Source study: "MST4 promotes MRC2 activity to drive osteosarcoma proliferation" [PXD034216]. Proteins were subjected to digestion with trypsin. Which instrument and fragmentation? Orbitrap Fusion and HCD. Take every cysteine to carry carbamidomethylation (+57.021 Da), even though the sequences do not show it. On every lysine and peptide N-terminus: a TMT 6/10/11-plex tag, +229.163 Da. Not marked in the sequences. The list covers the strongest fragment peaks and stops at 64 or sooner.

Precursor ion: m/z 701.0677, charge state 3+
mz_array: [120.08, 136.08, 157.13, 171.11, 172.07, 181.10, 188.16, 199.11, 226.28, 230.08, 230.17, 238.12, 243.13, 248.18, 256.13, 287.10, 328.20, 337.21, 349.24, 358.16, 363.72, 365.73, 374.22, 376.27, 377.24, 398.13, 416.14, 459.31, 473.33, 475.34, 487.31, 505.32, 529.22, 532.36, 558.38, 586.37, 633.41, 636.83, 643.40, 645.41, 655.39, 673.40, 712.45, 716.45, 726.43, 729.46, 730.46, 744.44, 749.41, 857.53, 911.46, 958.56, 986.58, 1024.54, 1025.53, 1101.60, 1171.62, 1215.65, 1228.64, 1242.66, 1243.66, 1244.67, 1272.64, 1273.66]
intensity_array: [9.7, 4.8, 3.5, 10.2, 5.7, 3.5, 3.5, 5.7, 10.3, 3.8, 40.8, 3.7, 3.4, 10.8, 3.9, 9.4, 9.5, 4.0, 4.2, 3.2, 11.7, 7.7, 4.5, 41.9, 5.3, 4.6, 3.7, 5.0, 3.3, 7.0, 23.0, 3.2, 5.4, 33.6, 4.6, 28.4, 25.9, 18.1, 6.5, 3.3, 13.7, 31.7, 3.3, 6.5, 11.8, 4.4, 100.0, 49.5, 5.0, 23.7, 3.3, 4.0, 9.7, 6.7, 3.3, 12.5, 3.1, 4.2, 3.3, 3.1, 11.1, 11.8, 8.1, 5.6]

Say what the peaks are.
376.27,y1
475.34,y2
532.36,y3
633.41,y4
730.46,y5
365.73,y5++
1244.67,y10
374.22,b2
487.31,b3
586.37,b4
673.40,b5
744.44,b6
857.53,b7
986.58,b8
1101.60,b9
1215.65,b10
712.45,y5-H2O
749.41,y13-H2O++
655.39,b5-H2O
726.43,b6-H2O
459.31,a3
558.38,a4
645.41,a5
171.11,internal-PT-CO
172.07,internal-NG
181.10,internal-PT-H2O
199.11,internal-PT
230.08,internal-DN
238.12,internal-PTG-H2O
243.13,internal-LE
256.13,internal-PTG
287.10,internal-DNG
358.16,internal-LED
416.14,internal-EDNG
230.17,tag ion

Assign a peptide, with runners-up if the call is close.
GSLVSALEDNGVPTGVK (0.99)